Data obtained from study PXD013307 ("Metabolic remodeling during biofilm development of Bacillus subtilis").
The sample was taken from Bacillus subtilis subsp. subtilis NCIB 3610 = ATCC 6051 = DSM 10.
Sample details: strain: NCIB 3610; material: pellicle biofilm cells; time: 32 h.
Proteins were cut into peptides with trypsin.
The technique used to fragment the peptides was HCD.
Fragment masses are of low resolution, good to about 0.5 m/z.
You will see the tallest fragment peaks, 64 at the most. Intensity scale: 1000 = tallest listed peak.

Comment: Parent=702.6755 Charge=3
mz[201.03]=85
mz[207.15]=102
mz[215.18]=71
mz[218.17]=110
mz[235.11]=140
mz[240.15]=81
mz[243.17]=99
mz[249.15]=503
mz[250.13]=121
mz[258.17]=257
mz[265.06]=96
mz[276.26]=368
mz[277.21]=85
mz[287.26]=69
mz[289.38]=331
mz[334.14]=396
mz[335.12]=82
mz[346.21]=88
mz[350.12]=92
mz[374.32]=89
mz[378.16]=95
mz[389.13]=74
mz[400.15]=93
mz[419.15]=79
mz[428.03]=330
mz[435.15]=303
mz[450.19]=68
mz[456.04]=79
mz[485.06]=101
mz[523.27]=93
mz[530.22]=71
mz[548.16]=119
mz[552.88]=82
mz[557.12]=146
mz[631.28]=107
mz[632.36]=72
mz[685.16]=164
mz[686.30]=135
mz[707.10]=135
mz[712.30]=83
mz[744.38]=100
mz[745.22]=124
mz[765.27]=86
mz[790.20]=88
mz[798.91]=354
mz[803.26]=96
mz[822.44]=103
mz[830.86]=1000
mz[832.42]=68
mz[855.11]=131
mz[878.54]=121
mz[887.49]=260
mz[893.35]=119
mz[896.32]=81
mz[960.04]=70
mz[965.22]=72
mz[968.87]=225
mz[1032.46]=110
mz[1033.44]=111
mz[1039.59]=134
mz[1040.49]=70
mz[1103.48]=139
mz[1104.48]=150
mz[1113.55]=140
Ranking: {"VAYIGDGNNVAHSLM[+15.9949]IGC[+57.0215]AK": 0.99}
Modifications: oxidation on M15 and carbamidomethylation on C18
Calculated mass: 2105.0034 Da
Precursor error: +0.6 ppm
Intensity explained: 30%
Cleavages seen: 11 of 19
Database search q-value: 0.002
Protein: Ornithine carbamoyltransferase (argF, P18186)
Position in protein: 158-177
Organism: Bacillus subtilis
Peak identities:
m/z 201.03: y2-NH3
m/z 218.17: y2
m/z 334.14: b3
m/z 378.16: y3
m/z 419.15: a4
m/z 435.15: y4
m/z 530.22: y5-H2O
m/z 548.16: y5
m/z 744.38: y14++
m/z 790.20: b8
m/z 830.86: y16++
m/z 968.87: y18++
m/z 1032.46: y9
m/z 1103.48: y10